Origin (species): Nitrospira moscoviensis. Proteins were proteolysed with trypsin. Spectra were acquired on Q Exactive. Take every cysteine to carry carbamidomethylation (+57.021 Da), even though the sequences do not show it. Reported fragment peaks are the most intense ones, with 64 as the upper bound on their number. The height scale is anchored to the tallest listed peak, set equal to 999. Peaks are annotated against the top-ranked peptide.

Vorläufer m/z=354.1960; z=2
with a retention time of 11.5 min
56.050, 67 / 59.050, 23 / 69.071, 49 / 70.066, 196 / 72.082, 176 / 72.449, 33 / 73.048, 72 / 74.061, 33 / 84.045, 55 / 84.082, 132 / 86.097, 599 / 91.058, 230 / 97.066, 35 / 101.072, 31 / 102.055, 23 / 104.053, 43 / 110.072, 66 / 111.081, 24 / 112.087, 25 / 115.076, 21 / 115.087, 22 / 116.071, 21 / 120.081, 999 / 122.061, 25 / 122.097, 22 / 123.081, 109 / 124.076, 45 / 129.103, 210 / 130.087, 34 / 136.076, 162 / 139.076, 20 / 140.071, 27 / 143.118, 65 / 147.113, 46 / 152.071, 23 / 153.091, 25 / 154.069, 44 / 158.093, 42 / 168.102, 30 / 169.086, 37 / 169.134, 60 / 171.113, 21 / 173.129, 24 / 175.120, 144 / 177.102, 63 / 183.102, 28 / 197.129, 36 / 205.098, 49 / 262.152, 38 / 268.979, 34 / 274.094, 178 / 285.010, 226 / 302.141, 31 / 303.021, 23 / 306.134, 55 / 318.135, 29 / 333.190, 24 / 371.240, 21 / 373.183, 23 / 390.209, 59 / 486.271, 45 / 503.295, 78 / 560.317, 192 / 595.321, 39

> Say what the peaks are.
F immonium = 120.081; L/I immonium = 86.097; y6 = 560.317; y1 = 175.120; y5 = 503.295; GL-CO internal = 143.118; a2 = 177.102; b2 = 205.098; y5-NH3 = 486.271; y1-NH3 = 158.093; R-NH3 immonium = 112.087; y3 = 333.190; GL internal = 171.113

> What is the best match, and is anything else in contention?
FGGLSAR, probable

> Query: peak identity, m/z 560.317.
m/z 560.317 is labelled y6, which refers to the last 6 residues (GGLSAR), charge 1+.

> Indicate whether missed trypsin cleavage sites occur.
Zero missed sites.